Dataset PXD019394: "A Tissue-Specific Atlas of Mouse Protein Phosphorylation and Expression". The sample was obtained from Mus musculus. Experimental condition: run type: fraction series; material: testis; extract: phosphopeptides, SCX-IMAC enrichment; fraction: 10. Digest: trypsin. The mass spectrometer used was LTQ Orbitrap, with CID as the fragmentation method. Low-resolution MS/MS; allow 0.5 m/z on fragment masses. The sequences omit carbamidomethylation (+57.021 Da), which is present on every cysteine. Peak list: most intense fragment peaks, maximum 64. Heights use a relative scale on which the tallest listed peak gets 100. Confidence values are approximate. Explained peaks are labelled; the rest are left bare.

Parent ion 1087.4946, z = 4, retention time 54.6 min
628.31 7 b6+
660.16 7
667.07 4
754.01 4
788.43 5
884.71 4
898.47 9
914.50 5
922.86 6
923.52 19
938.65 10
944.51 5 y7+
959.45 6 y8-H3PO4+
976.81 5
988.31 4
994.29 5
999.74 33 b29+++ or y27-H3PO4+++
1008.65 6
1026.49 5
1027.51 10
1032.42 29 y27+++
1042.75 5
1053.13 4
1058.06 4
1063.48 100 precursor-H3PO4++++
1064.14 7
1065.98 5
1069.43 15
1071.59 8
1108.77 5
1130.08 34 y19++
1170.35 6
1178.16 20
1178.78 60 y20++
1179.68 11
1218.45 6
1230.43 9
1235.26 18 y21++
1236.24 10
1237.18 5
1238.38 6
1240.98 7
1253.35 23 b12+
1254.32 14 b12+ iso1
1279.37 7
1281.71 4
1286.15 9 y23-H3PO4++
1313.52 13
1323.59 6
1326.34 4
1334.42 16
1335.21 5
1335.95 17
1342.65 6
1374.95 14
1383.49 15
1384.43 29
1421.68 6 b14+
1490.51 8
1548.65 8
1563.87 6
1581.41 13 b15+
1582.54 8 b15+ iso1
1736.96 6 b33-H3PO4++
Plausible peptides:
1) [Gln->pyro-Glu]-QSKDGEGPDNLEPACPLSLPLQGNHTAADMYLS[Phospho]PLRS[Phospho]PK (confidence 0.80)
2) other (confidence 0.20)